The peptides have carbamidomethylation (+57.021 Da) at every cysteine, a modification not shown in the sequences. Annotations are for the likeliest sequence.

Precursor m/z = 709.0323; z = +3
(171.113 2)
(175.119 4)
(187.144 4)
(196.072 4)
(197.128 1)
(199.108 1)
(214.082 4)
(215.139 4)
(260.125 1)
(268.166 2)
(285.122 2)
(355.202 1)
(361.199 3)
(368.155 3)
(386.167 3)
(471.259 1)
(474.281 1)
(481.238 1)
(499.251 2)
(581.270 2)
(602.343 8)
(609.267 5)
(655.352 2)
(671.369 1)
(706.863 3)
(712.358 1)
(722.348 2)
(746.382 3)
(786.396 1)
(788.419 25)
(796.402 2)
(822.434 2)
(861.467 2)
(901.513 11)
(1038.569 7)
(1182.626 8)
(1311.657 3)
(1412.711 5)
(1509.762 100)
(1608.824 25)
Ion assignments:
* 171.113 = internal PT-CO
* 175.119 = y1
* 187.144 = internal TI-CO
* 197.128 = internal VP
* 199.108 = internal PT
* 214.082 = b3-H2O
* 215.139 = internal TI
* 260.125 = internal SAT
* 285.122 = b4-H2O
* 361.199 = y2
* 386.167 = b5-H2O
* 474.281 = y3
* 499.251 = b6-H2O
* 602.343 = y5
* 609.267 = internal PTEGSH
* 706.863 = y12^2+
* 746.382 = y13-H2O^2+
* 788.419 = y6
* 796.402 = y14-NH3^2+
* 861.467 = y15^2+
* 901.513 = y7
* 1038.569 = y8
* 1182.626 = y10
* 1311.657 = y11
* 1412.711 = y12
* 1509.762 = y13
* 1608.824 = y14
Best candidate: GSSATIVPTEGSHIWGAIWR
ID confidence: firm
Alternative assignments: none
Calculated monoisotopic mass: 2124.0752 Da | Matched intensity: 91% | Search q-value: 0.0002 | Taxon: Trichoplusia ni | Neutral mass: 2124.075 Da | Order not shown by the fragments: G1-T5, G11-S12, G16-A17

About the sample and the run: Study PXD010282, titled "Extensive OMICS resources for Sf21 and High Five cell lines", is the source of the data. Species listed for the study: Spodoptera frugiperda and Trichoplusia ni. Experimental condition: strain: High Five; material: cells; extract: tryptic peptides, high pH reversed-phase prefractionated; method: MaxQuant Andromeda peak list, HCD FTMS. The digestion used trypsin. Fragment peaks have been charge-reduced to 1+ wherever their charge could be determined.